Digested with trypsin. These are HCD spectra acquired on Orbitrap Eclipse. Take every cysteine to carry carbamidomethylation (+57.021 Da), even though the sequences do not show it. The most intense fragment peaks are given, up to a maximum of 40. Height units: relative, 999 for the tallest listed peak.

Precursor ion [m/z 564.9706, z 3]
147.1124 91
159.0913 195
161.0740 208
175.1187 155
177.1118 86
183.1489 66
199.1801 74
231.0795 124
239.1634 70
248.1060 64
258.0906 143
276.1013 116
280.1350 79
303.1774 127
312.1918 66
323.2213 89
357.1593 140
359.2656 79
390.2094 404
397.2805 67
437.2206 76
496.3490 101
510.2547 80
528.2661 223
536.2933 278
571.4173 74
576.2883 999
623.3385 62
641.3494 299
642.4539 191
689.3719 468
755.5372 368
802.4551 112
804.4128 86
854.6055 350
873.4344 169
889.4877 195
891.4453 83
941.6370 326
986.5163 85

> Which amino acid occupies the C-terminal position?
Arginine, R.

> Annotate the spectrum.
159.09 = W immonium, 175.12 = y_1, 183.15 = a_2, 280.14 = y_5-NH3++, 303.18 = y_3, 312.19 = b_3, 390.21 = y_4, 510.25 = b_5-H2O, 528.27 = b_5, 576.29 = y_5, 623.34 = b_6-H2O, 641.35 = b_6, 689.37 = y_6, 802.46 = y_7, 804.41 = b_7, 873.43 = b_8-H2O, 889.49 = y_8, 891.45 = b_8, 986.52 = b_9-H2O

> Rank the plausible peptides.
PLTSEIYSLIWSGAR (prob. 99%)

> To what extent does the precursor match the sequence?
That is an error of +1.0 ppm, since the calculated m/z is 564.9700.